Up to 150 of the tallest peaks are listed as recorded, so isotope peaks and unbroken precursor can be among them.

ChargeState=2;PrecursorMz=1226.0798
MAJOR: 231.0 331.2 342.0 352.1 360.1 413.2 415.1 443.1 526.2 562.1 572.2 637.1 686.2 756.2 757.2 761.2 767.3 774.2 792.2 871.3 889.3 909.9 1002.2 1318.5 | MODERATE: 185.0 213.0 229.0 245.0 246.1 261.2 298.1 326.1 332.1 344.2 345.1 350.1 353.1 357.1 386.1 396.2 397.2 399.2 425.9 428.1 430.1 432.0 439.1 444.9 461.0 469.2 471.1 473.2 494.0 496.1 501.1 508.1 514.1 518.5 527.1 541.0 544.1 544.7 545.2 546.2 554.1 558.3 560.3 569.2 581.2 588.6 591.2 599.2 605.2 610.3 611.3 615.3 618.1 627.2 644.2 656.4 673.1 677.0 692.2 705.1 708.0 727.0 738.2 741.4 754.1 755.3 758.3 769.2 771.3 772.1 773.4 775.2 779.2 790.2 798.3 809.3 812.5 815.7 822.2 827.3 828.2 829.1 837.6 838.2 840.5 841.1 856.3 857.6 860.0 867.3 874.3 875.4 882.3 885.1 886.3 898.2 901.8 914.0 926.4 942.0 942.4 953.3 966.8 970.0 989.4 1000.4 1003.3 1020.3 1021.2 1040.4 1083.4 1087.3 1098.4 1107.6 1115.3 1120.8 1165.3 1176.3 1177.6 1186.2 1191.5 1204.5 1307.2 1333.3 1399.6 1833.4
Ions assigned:
261.2  y2
1318.5  y13
231.0  b2
360.1  b3
461.0  b4
792.2  b7
1020.3  b9
1204.5  b11
213.0  b2-H2O
342.0  b3-H2O
443.1  b4-H2O
572.2  b5-H2O
673.1  b6-H2O
774.2  b7-H2O
562.1  a5
Candidate sequences:
  TEETETTVEIAIVDEETSAAALE, 0.90
Modifications: none
Elemental formula: C102H167N23O46
Precursor mass error: +0.6 ppm
Share of listed intensity explained: 15%
Cleavages seen: 8 of 22
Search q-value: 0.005
Protein: SSU ribosomal protein S1P (Tery_4663, Q10VU3)
Protein positions: 368-390
Precursor neutral mass: 2450.145 Da
Residues whose order the peaks leave open: T1-E2, E5-T7, V8-E9, I12-A21, L22-E23

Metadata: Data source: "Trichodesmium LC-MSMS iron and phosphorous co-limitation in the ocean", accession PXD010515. Species sampled: Trichodesmium erythraeum IMS101. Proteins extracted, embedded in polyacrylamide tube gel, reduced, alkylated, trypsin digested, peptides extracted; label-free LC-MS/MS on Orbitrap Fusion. Enzyme used for proteolysis: trypsin. The instrument was Orbitrap Fusion. Fragment m/z values are accurate only to about 0.5.